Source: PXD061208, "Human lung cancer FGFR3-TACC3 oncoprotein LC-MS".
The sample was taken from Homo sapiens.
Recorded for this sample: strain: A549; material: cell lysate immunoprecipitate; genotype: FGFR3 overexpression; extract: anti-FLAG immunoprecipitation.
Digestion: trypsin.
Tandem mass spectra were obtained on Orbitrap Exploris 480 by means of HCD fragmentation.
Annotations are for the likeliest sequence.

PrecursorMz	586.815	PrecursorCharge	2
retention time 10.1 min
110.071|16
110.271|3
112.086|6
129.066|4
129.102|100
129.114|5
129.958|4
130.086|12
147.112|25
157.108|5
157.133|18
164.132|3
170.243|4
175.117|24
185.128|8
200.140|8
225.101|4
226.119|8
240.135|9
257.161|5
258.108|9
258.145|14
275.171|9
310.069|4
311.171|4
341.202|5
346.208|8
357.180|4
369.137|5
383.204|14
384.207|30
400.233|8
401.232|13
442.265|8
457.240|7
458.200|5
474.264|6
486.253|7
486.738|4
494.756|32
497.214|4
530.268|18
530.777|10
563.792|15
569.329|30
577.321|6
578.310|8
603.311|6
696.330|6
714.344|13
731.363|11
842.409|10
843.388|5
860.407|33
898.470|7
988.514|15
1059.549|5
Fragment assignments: 147.112 is y1, 275.171 is y2, 346.208 is y3, 474.264 is y4, 603.311 is y5, 731.363 is y6, 860.407 is y7, 988.514 is y8, 494.756 is y8^2+, 1059.549 is y9, 530.268 is y9^2+, 185.128 is b2, 442.265 is b4, 898.470 is b8, 129.102 is y1-18, 130.086 is y1-17, 257.161 is y2-18, 258.145 is y2-17, 457.240 is y4-17, 714.344 is y6-17, 357.180 is y6-18^2+, 842.409 is y7-18, 843.388 is y7-17, 157.133 is a2, 578.310 is precursor-17^2+, 200.140 is int(AK), 258.108 is int(EQ)
Match: LAKEQEQAQK - firm, 99%
Modified residues: none
Chemical formula: C49H85N15O18
Explained intensity: 60%
Taxon: Homo sapiens
Neutral mass: 1171.615 Da
Residues whose order the peaks leave open: none